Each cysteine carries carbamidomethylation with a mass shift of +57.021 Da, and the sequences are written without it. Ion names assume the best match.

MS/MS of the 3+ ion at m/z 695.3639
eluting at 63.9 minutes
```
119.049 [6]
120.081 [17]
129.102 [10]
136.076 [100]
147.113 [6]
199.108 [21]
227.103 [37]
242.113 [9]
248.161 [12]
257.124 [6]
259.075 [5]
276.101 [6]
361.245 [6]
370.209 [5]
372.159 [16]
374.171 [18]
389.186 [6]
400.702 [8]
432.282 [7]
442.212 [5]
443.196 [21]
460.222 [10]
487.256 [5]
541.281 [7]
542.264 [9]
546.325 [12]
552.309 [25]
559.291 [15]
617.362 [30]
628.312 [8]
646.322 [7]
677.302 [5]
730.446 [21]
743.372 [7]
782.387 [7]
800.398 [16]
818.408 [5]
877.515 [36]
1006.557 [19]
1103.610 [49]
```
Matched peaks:
mz,ion
147.113,y1 +K
248.161,y2 +T
361.245,y3 +L
432.282,y4 +A
546.325,y5 +N
617.362,y6 +A
730.446,y7 +L
877.515,y8 +F
1006.557,y9 +E
1103.610,y10 +P
552.309,y10^2+
276.101,b2 +QM(ox)
389.186,b3 +L
460.222,b4 +A
559.291,b5 +V
646.322,b6 +S
818.408,b8 +AT
129.102,y1-18
259.075,b2-17
372.159,b3-17
442.212,b4-18
443.196,b4-17
541.281,b5-18
542.264,b5-17
628.312,b6-18
800.398,b8-18
199.108,internal PE-28
227.103,internal PE
257.124,internal ANA
370.209,internal LANA
374.171,internal PEF
487.256,internal PEFL
120.081,Imm-F
136.076,Imm-Y
Best hit: QM(ox)LAVSATYPEFLANALTK (0.99)
Theoretical neutral mass: 2083.0660 Da
Bond coverage: 16 of 18
Taxon: Homo sapiens
Neutral mass: 2083.070 Da
Order not shown by the fragments: Q1-M2, A7-T8

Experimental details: The analysed material came from Homo sapiens. The sample: strain: HEK293; material: cells; fraction: 07. Peptides were produced with trypsin as the protease. Ions fragmented via HCD.